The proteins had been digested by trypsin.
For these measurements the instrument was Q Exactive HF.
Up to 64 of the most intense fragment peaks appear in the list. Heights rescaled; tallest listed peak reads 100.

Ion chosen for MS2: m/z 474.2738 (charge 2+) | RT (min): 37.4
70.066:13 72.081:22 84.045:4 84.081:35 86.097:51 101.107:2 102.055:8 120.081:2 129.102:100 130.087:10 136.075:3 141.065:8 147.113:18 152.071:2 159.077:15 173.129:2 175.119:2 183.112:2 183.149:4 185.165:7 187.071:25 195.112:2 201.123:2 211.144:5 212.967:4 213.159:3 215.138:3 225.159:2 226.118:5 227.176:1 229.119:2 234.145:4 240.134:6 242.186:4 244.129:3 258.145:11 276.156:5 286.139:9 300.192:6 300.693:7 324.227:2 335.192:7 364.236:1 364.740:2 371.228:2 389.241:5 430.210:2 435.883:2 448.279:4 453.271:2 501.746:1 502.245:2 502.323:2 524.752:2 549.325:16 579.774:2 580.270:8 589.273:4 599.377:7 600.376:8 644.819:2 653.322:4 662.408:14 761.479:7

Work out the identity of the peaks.
72.08 → V immonium
84.05 → E-H2O immonium
84.08 → K-NH3 immonium
86.10 → L/I immonium
101.11 → K immonium
102.06 → E immonium
129.10 → y1-H2O
130.09 → y1-NH3
147.11 → y1
159.08 → a2
185.17 → internal VI-CO
187.07 → b2
201.12 → internal EV-CO
213.16 → internal VI
215.14 → internal IT
229.12 → internal EV
234.15 → y2
258.15 → a3
286.14 → b3
335.19 → y3
448.28 → y4
549.33 → y5
662.41 → y6
761.48 → y7

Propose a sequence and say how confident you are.
GEVITLTSK
Probability correct: 0.99
Other contenders: none found

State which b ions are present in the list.
b2 and b3.

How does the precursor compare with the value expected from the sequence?
Expected m/z 474.2740; deviation -0.5 ppm.

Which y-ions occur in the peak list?
y1, y2, y3, y4, y5, y6 and y7.

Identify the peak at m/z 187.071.
Assignment for m/z 187.071: b2, i.e. the first 2 residues (GE), charge 1+.